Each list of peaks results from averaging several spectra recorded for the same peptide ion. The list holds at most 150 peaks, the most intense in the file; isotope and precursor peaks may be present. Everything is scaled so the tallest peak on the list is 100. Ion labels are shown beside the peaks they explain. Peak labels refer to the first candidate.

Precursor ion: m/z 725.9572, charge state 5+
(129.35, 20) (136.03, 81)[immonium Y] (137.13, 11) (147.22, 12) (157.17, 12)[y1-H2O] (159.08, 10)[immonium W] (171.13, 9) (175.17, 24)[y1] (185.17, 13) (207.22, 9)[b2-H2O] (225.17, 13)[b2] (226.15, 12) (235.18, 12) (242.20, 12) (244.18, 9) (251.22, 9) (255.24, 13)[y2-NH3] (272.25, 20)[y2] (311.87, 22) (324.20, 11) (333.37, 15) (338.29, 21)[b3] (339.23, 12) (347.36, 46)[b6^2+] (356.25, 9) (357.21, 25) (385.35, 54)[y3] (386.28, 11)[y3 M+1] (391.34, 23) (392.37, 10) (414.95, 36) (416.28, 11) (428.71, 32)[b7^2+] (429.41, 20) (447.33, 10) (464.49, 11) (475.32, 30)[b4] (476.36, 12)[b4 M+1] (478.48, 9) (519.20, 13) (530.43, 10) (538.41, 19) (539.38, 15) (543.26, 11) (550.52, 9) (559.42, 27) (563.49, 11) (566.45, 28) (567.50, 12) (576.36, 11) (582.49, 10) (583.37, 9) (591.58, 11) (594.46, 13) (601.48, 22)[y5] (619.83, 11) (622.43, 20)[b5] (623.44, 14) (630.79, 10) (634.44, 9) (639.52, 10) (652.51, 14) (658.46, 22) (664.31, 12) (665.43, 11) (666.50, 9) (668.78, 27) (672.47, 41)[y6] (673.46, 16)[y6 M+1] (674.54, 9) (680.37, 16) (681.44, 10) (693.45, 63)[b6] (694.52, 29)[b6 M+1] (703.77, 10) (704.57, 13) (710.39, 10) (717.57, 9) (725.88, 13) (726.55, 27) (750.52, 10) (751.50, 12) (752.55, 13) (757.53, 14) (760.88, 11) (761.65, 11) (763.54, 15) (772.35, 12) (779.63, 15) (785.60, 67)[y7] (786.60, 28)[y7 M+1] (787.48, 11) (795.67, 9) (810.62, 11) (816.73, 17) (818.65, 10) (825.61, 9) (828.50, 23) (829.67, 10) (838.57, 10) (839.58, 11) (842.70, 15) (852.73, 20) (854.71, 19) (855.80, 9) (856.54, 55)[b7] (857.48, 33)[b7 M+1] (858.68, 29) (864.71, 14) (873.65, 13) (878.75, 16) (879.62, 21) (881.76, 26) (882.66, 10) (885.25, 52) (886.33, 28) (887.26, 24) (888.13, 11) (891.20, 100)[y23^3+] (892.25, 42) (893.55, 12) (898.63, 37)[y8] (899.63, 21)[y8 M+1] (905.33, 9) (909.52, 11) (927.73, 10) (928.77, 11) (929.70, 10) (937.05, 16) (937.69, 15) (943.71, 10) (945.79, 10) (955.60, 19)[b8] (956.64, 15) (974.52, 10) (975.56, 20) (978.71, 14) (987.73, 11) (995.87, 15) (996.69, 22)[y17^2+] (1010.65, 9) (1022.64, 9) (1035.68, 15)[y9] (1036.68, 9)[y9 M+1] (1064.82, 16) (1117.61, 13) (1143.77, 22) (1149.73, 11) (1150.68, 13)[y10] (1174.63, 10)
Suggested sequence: SHIHFAYVPGSDWHTQLQNEQN[Deamidated]HLLATDLPR
Match confidence: 0.25
Could also be: SHIHFAYVPGSDWHTQLQ[Deamidated]NEQNHLLATDLPR (confidence 0.25); SHIHFAYVPGSDWHTQ[Deamidated]LQNEQNHLLATDLPR (confidence 0.20); SHIHFAYVPGSDWHTQLQNEQ[Deamidated]NHLLATDLPR (confidence 0.15)

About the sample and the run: The sample is from Zea mays. Dissociation method: HCD. Fragment tolerance: 0.5 m/z.